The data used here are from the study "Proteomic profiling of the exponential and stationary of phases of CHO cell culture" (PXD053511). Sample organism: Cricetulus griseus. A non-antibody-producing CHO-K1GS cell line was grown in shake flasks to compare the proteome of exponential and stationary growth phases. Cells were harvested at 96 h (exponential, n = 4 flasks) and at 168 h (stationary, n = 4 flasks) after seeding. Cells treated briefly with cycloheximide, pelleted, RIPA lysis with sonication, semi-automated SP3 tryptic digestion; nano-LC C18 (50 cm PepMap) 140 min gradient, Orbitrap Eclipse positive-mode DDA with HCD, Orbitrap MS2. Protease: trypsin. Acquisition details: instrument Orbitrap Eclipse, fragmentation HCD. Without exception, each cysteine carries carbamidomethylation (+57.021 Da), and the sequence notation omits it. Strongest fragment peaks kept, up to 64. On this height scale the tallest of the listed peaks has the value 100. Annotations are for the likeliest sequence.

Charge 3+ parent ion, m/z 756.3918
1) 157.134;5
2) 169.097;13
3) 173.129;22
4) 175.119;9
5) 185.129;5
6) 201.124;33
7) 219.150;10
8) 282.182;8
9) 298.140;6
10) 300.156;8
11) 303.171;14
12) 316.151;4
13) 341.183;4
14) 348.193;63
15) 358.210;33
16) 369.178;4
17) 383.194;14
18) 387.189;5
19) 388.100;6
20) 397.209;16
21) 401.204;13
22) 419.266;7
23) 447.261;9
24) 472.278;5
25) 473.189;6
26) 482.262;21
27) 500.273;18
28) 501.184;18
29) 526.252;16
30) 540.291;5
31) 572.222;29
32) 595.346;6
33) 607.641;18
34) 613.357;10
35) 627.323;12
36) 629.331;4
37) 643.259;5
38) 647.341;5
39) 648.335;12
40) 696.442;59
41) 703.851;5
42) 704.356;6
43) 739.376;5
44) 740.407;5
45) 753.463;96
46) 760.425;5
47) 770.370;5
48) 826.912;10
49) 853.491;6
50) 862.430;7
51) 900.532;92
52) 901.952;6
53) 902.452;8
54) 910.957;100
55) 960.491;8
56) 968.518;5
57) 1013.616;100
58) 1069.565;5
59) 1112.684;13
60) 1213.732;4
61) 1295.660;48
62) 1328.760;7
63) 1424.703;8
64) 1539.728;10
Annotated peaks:
- 173.129: a(2)
- 175.119: y(1)
- 201.124: b(2)
- 282.182: int PAL
- 300.156: int ALD
- 348.193: b(3)
- 397.209: int PALD
- 419.266: a(4)
- 447.261: b(4)
- 526.252: int PALDE
- 540.291: y(4)
- 627.323: y(5)
- 648.335: y(11)++
- 703.851: y(12)-H2O++
- 704.356: y(12)-H2O++ 13C
- 740.407: y(6)
- 770.370: y(13)++
- 826.912: y(14)++
- 853.491: y(7)
- 862.430: y(15)++
- 901.952: y(16)-H2O++
- 902.452: y(16)-NH3++
- 910.957: y(16)++
- 960.491: y(17)++
- 968.518: y(8)
- 1069.565: b(10)
- 1295.660: y(11)
- 1424.703: y(12)
- 1539.728: y(13)
Proposed peptide: SLFVPALDEPETDLLSHLDR
Confidence in the match: 99%
Alternative assignments: none
Molecular formula: C101H159N25O34
Theoretical neutral mass: 2266.1481 Da
Error: +2.4 ppm
Explained intensity: 41%
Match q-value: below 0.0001
Neutral mass: 2266.154 Da
Residues whose order the peaks leave open: S1-L2, E11-T12, H17-D19